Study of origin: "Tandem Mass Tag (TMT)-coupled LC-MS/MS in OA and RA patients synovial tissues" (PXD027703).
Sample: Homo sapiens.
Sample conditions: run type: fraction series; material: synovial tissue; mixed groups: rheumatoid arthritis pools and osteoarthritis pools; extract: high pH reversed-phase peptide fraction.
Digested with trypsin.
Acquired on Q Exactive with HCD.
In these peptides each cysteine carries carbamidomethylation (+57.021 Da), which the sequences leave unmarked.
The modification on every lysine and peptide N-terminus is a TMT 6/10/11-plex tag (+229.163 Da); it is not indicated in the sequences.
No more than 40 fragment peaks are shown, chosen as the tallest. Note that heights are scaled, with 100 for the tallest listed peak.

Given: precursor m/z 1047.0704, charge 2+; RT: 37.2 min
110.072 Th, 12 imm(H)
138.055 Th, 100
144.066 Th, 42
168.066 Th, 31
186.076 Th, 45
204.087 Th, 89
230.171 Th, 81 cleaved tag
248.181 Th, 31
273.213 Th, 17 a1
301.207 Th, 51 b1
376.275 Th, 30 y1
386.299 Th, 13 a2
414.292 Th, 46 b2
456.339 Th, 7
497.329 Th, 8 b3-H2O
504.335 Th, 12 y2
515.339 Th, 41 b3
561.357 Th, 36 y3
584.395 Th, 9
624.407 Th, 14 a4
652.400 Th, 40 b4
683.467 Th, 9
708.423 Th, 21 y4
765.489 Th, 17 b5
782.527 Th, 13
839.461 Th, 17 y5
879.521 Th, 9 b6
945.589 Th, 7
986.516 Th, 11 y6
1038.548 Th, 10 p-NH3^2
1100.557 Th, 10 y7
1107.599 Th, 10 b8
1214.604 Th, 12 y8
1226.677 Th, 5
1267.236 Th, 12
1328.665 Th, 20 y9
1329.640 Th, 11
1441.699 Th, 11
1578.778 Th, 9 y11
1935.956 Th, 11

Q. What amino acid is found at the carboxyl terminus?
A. Residue: lysine (K).

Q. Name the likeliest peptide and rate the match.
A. AITHLNNNFMFGQK (prob. 99%)

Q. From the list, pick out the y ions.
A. y1, y2, y3, y4, y5, y6, y7, y8, y9 and y11.

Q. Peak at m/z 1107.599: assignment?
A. What appears at m/z 1107.599 is b8, namely the first 8 residues (AITHLNNN), charge 1+.